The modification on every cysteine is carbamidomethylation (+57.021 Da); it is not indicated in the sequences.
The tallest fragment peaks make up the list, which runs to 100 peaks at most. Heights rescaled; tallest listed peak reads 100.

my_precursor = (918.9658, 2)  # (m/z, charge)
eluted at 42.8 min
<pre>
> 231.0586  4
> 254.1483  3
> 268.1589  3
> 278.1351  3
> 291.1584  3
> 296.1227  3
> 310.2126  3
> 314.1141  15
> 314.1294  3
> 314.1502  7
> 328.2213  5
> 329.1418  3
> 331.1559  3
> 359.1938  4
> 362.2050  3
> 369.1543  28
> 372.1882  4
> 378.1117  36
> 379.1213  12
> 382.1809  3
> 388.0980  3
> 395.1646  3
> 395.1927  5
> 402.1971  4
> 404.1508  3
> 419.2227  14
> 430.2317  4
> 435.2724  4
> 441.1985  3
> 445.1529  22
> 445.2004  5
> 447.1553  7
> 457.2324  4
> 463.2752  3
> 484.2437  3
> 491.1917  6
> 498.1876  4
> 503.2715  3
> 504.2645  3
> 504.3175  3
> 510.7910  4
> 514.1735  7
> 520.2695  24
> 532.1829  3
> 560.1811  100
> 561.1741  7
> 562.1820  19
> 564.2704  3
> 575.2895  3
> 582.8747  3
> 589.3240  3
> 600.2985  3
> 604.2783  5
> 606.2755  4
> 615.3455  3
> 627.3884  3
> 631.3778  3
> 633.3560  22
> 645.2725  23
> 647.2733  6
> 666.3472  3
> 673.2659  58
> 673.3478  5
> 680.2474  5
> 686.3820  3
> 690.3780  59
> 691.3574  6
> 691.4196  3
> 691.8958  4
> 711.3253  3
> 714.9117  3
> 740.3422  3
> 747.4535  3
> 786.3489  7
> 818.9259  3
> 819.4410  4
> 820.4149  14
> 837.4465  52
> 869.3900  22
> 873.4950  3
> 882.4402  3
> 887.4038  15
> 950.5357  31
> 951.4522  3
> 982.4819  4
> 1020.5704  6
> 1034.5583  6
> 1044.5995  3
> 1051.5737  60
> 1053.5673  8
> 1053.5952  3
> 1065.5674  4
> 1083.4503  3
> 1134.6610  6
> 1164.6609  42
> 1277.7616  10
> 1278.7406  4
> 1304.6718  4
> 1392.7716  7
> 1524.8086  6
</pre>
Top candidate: [Gln->pyro-Glu]-QAMMDIITLFGLTANSK, high, 99%
Modified residues: cyclisation to pyroglutamate on the N-terminus; Molecular formula: C81H133N19O25S2; Calculated monoisotopic mass: 1835.9161 Da; Mass error: +0.5 ppm; Matched intensity: 68%; Bond coverage: 11 of 16; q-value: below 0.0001; Protein: Carnitine O-palmitoyltransferase 1, liver isoform (Cpt1a, P97742); Location: 756-772; Organism: Mus musculus; Neutral mass: 1835.917 Da; Order taken from the database: Q1-M3, A14-K17
Annotated peaks:
int IIT-H2O	310.2126
b3	314.1141
int IIT	328.2213
y3-NH3	331.1559
int TLF	362.2050
int MMD	378.1117
y4-NH3	402.1971
y4	419.2227
b4	445.1529
y5	520.2695
b5	560.1811
y6-H2O	615.3455
y6	633.3560
a6	645.2725
b6	673.2659
y7-NH3	673.3478
y7	690.3780
b7	786.3489
y15-H2O^2+	818.9259
y8-H2O	819.4410
y8-NH3	820.4149
y8	837.4465
b8-H2O	869.3900
b8	887.4038
y9	950.5357
b9-H2O	982.4819
y10-NH3	1034.5583
y10	1051.5737
y11	1164.6609
y12	1277.7616
y13	1392.7716

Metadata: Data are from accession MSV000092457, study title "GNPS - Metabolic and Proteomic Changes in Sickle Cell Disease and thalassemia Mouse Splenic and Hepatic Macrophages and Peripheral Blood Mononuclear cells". The analysed material came from Mus musculus. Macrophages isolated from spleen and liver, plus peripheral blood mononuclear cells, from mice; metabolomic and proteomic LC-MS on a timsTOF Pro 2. Conditions of this sample: material: spleen macrophages; health: beta-thalassemia; genotype: Hbbth3/+ (heterozygous beta1/beta2 globin deletion). Peptides were generated by digestion with trypsin. Acquired on timsTOF Pro 2.